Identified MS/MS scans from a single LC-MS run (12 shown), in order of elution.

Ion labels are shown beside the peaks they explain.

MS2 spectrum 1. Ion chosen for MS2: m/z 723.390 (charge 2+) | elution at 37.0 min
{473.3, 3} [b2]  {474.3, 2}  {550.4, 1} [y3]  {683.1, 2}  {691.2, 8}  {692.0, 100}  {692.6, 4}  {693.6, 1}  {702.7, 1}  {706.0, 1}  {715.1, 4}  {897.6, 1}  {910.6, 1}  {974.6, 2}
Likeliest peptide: [+229.1629]-QDM[+15.9949]YLSSK[+229.1629] (prob. 90%)
Modifications: a TMT 6/10/11-plex tag on the N-terminus, oxidation on M3 and a TMT 6/10/11-plex tag on K8; Chemical formula: C57[13C]8H106N12[15N]2O20S; Intensity explained: 3%; Bonds covered: 2 of 7; Protein match: DmX-like protein 1 (DMXL1, Q9Y485)

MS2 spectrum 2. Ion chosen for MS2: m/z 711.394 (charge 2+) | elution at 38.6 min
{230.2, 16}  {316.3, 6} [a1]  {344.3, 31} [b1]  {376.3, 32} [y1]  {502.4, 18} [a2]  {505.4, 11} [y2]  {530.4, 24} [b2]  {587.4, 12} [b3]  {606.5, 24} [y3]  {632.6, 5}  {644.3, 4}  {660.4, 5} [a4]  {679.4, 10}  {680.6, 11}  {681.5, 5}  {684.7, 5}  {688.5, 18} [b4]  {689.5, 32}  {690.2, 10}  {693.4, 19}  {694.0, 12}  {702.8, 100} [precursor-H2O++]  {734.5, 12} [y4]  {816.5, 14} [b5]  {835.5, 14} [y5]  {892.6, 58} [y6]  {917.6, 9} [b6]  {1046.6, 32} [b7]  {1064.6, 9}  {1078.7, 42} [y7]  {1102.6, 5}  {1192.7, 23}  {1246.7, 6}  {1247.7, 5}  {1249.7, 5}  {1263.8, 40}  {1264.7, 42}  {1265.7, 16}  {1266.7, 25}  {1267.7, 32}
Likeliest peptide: [+229.1629]-NWGTQTEK[+229.1629] (prob. 99%)
Modifications: a TMT 6/10/11-plex tag on the N-terminus and a TMT 6/10/11-plex tag on K8; Chemical formula: C57[13C]8H102N14[15N]2O19; Intensity explained: 58%; Bonds covered: 7 of 7; Protein match: M-phase phosphoprotein 9 (MPHOSPH9, Q99550)

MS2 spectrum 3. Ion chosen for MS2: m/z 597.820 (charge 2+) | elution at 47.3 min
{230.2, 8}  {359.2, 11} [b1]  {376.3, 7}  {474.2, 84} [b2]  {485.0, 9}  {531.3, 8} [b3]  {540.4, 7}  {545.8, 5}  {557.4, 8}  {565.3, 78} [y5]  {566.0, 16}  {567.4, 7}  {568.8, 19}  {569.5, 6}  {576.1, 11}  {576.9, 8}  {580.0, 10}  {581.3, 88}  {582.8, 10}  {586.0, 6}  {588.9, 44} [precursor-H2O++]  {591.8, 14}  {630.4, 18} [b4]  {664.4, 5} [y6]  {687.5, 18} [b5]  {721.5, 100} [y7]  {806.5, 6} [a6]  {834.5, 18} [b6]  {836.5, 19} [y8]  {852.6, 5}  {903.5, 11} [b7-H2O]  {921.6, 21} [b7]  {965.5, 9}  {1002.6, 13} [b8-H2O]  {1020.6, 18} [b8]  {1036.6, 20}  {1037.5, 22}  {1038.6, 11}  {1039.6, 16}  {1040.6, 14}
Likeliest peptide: [+229.1629]-EDGVGFSVR (prob. 99%)
Modifications: a TMT 6/10/11-plex tag on the N-terminus; Chemical formula: C49[13C]4H84N13[15N]O17; Intensity explained: 58%; Bonds covered: 8 of 8; Protein match: Kinesin-like protein KIF21B (KIF21B, O75037)

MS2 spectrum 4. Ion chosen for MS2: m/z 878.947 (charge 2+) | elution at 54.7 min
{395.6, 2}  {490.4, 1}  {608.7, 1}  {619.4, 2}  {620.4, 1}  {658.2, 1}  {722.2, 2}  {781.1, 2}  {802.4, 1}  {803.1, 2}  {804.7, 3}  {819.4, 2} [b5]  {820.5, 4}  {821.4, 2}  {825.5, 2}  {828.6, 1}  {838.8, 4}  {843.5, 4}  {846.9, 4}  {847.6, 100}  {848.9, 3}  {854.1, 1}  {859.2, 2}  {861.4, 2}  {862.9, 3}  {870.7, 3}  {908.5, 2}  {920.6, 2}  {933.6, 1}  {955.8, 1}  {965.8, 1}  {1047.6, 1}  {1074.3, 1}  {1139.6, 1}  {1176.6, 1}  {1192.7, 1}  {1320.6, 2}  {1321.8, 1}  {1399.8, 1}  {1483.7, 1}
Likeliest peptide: [+229.1629]-EMEAELNSTM[+15.9949]K[+229.1629] (prob. 90%)
Modifications: a TMT 6/10/11-plex tag on the N-terminus, oxidation on M10 and a TMT 6/10/11-plex tag on K11; Chemical formula: C67[13C]8H127N15[15N]2O26S2; Intensity explained: 1%; Bonds covered: 1 of 10; Protein match: E2F-associated phosphoprotein (EAPP, Q56P03)

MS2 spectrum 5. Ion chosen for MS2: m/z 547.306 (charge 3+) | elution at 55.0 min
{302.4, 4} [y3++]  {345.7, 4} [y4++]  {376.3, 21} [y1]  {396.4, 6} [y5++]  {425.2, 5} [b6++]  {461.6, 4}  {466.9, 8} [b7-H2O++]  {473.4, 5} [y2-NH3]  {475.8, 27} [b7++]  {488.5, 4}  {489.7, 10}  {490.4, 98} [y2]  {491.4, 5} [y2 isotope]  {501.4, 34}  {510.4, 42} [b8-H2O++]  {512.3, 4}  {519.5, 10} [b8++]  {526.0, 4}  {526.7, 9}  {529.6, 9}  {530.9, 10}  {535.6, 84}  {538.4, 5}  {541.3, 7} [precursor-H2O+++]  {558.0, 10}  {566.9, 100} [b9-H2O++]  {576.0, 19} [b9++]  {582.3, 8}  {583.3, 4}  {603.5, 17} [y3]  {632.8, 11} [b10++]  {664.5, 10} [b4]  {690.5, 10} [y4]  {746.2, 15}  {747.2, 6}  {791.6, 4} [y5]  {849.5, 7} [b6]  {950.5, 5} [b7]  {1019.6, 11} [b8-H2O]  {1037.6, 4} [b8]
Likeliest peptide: [+229.1629]-SFAEGQTSINK[+229.1629] (prob. 99%)
Modifications: a TMT 6/10/11-plex tag on the N-terminus and a TMT 6/10/11-plex tag on K11; Chemical formula: C66[13C]8H120N16[15N]2O23; Intensity explained: 67%; Bonds covered: 6 of 10; Protein match: Histone-lysine N-methyltransferase NSD3 (NSD3, Q9BZ95)

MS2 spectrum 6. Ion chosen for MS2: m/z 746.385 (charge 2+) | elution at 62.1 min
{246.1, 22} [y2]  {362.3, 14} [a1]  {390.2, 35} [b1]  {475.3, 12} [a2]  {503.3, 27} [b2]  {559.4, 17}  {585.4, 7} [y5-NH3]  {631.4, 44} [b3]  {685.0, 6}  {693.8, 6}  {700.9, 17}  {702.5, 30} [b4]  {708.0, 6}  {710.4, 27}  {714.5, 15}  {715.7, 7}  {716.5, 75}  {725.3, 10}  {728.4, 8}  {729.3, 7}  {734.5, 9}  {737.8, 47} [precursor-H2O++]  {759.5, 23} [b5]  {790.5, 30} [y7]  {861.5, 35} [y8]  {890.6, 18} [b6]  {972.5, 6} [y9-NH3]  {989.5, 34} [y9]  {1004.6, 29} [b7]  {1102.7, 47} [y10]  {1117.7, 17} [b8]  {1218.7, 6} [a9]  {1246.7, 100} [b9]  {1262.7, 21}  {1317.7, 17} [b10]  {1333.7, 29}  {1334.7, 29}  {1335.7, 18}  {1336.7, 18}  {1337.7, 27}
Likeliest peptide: [+229.1629]-C[+57.0215]LQAGMNLEAR (prob. 99%)
Modifications: a TMT 6/10/11-plex tag on the N-terminus and carbamidomethylation on C1; Chemical formula: C58[13C]4H107N18[15N]O19S2; Intensity explained: 63%; Bonds covered: 10 of 10; Protein match: Glucocorticoid receptor (NR3C1, P04150)

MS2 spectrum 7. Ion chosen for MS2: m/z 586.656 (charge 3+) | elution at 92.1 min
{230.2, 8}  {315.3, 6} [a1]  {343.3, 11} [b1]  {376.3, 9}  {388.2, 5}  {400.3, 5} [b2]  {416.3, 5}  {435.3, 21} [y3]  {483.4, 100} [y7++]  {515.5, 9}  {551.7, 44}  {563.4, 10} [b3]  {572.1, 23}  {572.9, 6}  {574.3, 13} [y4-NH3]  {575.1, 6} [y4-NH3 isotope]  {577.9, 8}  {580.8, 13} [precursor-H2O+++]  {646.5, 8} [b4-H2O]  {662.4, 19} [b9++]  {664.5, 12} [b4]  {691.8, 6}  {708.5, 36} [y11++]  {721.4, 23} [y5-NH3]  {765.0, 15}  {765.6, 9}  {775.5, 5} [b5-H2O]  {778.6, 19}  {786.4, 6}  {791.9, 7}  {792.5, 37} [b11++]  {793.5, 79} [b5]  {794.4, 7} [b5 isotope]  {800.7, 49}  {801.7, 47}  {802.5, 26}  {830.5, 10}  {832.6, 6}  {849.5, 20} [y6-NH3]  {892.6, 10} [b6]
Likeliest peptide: [+229.1629]-IGYTEVQFRPYR (prob. 99%)
Modifications: a TMT 6/10/11-plex tag on the N-terminus; Chemical formula: C79[13C]4H125N20[15N]O21; Intensity explained: 58%; Bonds covered: 8 of 11; Protein match: Zinc finger TRAF-type-containing protein 1 (ZFTRAF1, P0DTL6)

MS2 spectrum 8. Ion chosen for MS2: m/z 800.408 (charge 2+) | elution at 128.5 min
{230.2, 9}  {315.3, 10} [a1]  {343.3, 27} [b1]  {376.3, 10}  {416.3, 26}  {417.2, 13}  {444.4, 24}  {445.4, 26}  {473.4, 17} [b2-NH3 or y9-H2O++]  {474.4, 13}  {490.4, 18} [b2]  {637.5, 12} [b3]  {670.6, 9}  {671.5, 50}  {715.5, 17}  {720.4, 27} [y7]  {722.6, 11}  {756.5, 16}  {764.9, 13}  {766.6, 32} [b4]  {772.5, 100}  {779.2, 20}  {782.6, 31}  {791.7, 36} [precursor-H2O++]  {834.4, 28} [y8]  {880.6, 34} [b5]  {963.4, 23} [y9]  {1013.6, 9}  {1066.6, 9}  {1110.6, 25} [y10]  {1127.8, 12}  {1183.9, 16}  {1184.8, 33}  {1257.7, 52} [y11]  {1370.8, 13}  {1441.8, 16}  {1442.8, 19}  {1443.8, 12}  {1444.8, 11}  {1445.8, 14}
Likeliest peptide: [+229.1629]-LFFENPYNGGGR (prob. 90%)
Modifications: a TMT 6/10/11-plex tag on the N-terminus; Chemical formula: C71[13C]4H107N18[15N]O20; Intensity explained: 38%; Bonds covered: 5 of 11; Protein match: Protein mono-ADP-ribosyltransferase PARP14 (PARP14, Q460N5)

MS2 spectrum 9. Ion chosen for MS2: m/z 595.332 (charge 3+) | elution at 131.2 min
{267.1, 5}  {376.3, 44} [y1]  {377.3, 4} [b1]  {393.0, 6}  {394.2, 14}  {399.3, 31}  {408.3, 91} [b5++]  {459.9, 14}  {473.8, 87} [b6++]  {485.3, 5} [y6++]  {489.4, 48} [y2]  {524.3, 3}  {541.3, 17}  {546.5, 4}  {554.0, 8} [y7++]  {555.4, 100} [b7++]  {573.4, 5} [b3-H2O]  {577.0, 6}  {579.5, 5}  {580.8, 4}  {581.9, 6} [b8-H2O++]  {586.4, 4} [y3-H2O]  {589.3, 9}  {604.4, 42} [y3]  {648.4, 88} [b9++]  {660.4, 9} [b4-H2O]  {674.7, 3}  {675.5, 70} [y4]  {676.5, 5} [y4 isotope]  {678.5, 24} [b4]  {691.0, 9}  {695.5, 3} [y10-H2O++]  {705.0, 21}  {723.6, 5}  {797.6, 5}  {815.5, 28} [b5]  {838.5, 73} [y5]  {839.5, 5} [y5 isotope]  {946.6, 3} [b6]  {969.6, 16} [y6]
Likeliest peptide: [+229.1629]-FTISHMYADIK[+229.1629] (prob. 99%)
Modifications: a TMT 6/10/11-plex tag on the N-terminus and a TMT 6/10/11-plex tag on K11; Chemical formula: C77[13C]8H132N16[15N]2O21S; Intensity explained: 83%; Bonds covered: 8 of 10; Protein match: General transcription factor IIH subunit 1 (GTF2H1, P32780)

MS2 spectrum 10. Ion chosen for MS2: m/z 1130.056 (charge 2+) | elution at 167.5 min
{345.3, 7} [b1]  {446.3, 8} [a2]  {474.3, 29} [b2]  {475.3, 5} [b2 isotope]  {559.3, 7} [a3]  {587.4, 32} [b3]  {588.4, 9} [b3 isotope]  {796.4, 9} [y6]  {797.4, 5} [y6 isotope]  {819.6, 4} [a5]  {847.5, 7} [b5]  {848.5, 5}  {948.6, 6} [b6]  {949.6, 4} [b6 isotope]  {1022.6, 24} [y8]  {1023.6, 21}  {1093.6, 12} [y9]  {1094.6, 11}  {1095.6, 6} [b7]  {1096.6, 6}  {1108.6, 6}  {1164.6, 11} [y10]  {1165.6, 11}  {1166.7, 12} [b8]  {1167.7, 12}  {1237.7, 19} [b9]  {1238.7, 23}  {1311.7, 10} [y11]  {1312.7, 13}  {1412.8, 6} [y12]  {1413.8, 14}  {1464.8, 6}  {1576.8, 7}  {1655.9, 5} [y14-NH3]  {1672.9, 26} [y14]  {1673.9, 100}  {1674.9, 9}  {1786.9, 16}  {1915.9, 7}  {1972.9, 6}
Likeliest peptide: [+229.1629]-DELPYTFAAPESYEELR (prob. 99%)
Modifications: a TMT 6/10/11-plex tag on the N-terminus; Chemical formula: C100[13C]4H152N21[15N]O34; Intensity explained: 49%; Bonds covered: 9 of 16; Protein match: Nucleolar protein 14 (NOP14, P78316)

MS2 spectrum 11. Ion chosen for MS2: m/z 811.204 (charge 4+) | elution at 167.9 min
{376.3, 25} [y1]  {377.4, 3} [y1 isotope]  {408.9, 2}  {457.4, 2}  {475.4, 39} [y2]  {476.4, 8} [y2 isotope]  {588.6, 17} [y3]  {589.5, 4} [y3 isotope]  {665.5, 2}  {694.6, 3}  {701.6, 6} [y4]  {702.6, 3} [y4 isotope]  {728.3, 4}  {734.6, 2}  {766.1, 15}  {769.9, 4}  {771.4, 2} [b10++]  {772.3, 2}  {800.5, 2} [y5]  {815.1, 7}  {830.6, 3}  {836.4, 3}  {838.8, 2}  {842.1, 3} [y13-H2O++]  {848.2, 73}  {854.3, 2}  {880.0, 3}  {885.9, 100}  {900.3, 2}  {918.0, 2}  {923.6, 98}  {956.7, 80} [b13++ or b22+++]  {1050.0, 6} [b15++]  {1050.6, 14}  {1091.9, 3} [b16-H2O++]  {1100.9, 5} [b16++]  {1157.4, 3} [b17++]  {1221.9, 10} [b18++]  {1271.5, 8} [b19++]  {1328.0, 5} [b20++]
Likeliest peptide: [+229.1629]-NDK[+229.1629]PSPNSENEQNSVTLEVLLVK[+229.1629] (prob. 99%)
Modifications: a TMT 6/10/11-plex tag on the N-terminus, a TMT 6/10/11-plex tag on K3 and a TMT 6/10/11-plex tag on K23; Chemical formula: C132[13C]12H240N33[15N]3O47; Intensity explained: 40%; Bonds covered: 9 of 22; Protein match: Polycomb protein SUZ12 (SUZ12, Q15022)

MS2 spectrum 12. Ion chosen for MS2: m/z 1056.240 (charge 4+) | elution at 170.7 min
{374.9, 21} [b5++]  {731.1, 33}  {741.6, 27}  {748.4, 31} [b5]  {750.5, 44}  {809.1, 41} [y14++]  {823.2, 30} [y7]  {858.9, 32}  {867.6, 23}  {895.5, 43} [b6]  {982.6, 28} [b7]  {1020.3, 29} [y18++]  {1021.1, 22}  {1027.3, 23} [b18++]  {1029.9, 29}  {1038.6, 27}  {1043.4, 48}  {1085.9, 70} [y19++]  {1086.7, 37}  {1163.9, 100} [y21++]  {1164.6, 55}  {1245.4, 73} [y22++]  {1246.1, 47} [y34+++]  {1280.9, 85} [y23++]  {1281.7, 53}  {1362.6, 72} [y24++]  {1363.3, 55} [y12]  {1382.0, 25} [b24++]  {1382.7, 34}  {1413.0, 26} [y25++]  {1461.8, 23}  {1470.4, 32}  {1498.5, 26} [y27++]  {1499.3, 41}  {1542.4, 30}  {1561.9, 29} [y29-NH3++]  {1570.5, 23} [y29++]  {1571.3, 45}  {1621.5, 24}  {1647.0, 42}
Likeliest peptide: [+229.1629]-LSGNM[+15.9949]FSTGSGNTYAYGVMDSGYRPNLSPEEAYDLGR (prob. 90%)
Modifications: a TMT 6/10/11-plex tag on the N-terminus and oxidation on M5; Chemical formula: C179[13C]4H274N47[15N]O63S2; Intensity explained: 56%; Bonds covered: 17 of 36; Protein match: Proteasome subunit beta type-8 (PSMB8, P28062)

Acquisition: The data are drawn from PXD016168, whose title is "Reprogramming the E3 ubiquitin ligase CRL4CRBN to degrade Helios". The sample under study is from Homo sapiens. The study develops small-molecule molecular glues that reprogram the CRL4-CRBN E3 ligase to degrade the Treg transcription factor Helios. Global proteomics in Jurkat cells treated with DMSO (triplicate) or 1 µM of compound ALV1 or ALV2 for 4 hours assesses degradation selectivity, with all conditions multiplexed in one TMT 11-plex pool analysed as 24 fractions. Sample details: run type: fraction series; strain: Jurkat; material: cells; health: T-cell acute lymphoblastic leukemia cell line; time: 4 hours; tmt channels: vehicle (DMSO) x3, ALV1 1 µM, ALV2 1 µM; fraction: 12. Digestion protease: trypsin. Mass spectrometer Orbitrap Fusion Lumos, fragmentation CID. Fragment masses are of low resolution, good to about 0.5 m/z.